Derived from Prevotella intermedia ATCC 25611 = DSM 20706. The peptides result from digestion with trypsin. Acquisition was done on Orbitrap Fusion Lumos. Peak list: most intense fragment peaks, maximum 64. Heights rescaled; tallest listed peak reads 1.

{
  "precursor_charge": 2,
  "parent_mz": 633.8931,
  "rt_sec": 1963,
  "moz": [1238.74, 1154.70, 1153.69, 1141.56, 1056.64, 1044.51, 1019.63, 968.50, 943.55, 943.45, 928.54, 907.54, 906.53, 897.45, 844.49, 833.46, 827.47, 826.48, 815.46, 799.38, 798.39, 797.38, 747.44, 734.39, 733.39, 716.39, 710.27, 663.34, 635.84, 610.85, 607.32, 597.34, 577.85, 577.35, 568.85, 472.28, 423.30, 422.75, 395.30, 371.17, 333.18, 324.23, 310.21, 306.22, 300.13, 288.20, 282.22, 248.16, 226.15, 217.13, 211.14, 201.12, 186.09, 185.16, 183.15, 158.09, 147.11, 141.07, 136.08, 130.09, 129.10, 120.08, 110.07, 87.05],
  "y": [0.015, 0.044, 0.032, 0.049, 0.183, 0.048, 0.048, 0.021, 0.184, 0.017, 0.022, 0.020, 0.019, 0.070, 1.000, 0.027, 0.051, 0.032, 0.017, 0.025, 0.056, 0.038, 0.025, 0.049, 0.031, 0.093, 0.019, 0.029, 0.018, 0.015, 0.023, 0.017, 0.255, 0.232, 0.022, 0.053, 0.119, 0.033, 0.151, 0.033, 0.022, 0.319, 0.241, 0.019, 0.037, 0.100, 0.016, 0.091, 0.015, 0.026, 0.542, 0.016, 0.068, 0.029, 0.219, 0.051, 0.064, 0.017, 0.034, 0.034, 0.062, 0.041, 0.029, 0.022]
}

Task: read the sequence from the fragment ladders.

Neutral mass 1265.772 Da (precursor m/z 633.8931, 2+).

The y ions, taken from the C-terminus, build up from water plus a proton (19.018):
y1 147.11: +128.09 = K
y2 248.16: +101.05 = T
y? 747.44: +499.28 = a gap that this step does not resolve
y? 844.49: +97.05 = P
y? 943.55: +99.06 = V
y? 1056.64: +113.09 = L/I
y? 1153.69: +97.05 = P
Final y -> MH+: 113.09 = L/I

b series | from N-terminus | start H+ (1.007):
b2 211.14: +210.13 = possibly L/I + P (order not shown)
b3 324.23: +113.09 = L/I
b4 423.30: +99.07 = V
b? 1019.63: +596.33 = a gap that this step does not resolve
Subtracting water and the last b ion from MH+: 229.14 = possibly K + T (order not shown)

Together the steps give LPLVP[gap 499.28]TK, with each open stretch written as its mass. Read L as L or I.

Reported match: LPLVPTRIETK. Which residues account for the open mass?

Gap 499.28 -> TRIE (499.275)
Calculated mass 1265.771 Da; observed 1265.772 Da.

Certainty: almost certain
Fragment ions:
844.49: y7
211.14: b2
324.23: b3
577.85: y10^2 M+1
310.21: internal PLV
577.35: y10^2
183.15: a2
943.55: y8
1056.64: y9
395.30: a4
423.30: b4
248.16: y2
147.11: y1
129.10: y1-H2O
472.28: y8^2
1019.63: b9
1154.70: y10 M+1
130.09: y1-NH3
422.75: y7^2
1153.69: y10
826.48: y7-H2O
747.44: y6
306.22: b3-H2O
597.34: internal PTRIE
Probably co-isolated: NANAVGFM(ox)IDAK [z=2] - b2 186.09, b3 300.13, y3 333.18, b4 371.17, y7 797.38